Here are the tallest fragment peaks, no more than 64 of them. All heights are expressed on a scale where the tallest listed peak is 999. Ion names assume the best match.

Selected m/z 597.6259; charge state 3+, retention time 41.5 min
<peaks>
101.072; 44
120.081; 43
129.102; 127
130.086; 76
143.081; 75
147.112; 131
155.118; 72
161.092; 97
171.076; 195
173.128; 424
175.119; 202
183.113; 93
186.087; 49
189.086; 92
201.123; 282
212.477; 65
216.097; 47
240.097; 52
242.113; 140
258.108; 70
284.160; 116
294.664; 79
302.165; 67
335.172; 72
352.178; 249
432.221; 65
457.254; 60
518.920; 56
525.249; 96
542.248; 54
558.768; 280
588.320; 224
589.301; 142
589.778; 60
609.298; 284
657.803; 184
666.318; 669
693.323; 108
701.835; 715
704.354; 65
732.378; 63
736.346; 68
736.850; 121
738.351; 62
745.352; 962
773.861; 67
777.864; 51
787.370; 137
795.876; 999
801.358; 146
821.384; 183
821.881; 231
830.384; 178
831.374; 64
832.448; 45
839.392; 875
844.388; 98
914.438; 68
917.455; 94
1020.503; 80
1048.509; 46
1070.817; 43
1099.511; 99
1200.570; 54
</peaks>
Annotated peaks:
y1 +R 175.12
y3 +QE 432.22
y4 +R 588.32
y4²⁺ 294.66
y5²⁺ +D 352.18
y9²⁺ 558.77
y10²⁺ +T 609.30
y11²⁺ +N 666.32
y12²⁺ +A 701.84
y13²⁺ +S 745.35
y14²⁺ +T 795.88
y15²⁺ +S 839.39
b2 +LS 201.12
y7-NH3 914.44
y9-NH3 1099.51
y11-NH3²⁺ 657.80
y12-NH3²⁺ 693.32
y13-H2O²⁺ 736.35
y14-NH3²⁺ 787.37
y15-H2O²⁺ 830.38
b2-H2O 183.11
b3-H2O 284.16
a2 173.13
ST-CO internal 161.09
ST-H2O internal 171.08
AN internal 186.09
ST internal 189.09
NT internal 216.10
QE-H2O internal 240.10
QE internal 258.11
imm. Q 101.07
y13-H2O²⁺ M+1 736.85
Ranking: {"LSTSANTGQIDDRQER": "confident"}
Formula: C70H119N25O30
Mass error: +0.2 ppm
Intensity explained: 75%
Bonds covered: 11 of 15
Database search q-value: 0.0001
Observed mass: 1789.856 Da
Stretches of unproven order: G8-D11, Q14-E15

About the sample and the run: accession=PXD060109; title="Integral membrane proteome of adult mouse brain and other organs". Sample from Mus musculus. Sample conditions: genotype: wild type; material: skeletal muscle; extract: integral membrane fraction (carbonate-extracted); time: adult. Digestion was done with trypsin.